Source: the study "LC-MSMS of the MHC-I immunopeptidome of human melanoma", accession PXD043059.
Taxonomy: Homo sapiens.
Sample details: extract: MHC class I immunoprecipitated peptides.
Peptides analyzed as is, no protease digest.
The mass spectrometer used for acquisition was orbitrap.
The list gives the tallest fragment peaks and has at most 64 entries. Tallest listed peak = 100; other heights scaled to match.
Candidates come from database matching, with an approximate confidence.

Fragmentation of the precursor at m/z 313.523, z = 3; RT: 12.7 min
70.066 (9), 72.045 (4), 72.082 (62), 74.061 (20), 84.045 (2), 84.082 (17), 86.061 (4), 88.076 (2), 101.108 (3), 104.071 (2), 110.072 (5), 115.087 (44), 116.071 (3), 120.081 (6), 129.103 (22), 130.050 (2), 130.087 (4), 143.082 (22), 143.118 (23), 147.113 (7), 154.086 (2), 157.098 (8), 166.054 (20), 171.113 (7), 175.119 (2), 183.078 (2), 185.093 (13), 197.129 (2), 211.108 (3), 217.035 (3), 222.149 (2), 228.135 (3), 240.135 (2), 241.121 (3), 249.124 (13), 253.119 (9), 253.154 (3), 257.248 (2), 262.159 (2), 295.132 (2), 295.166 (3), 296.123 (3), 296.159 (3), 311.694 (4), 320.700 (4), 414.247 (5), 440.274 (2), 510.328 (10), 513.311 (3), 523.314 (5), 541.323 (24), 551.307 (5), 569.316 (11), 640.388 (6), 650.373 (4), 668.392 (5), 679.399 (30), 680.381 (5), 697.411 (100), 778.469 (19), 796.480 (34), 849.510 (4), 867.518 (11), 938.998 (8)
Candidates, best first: {"AAVGVTRHK": 0.99}
Modifications: none
Theoretical neutral mass: 937.5457 Da
Matched intensity: 74%
Bond coverage: 7 of 8
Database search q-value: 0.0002
Protein match: Plexin-C1 (PLXNC1, O60486)
Protein's organism: Homo sapiens
Measured neutral mass: 937.547 Da
Ion assignments: 147.113: y1 | 74.061: y1 2+ | 440.274: y3 | 541.323: y4 | 640.388: y5 | 320.700: y5 2+ | 697.411: y6 | 796.480: y7 | 867.518: y8 | 143.082: b2 | 129.103: y1-H2O | 130.087: y1-NH3 | 523.314: y4-H2O | 262.159: y4-H2O 2+ | 311.694: y5-H2O 2+ | 679.399: y6-H2O | 680.381: y6-NH3 | 778.469: y7-H2O | 849.510: y8-H2O | 115.087: a2 | 143.118: internal-AV-CO | 157.098: internal-VG | 171.113: internal-AV | 228.135: internal-AVG | 414.247: internal-GVTR | 72.082: imm(V) | 84.082: imm(K-NH3) | 101.108: imm(K) | 110.072: imm(H)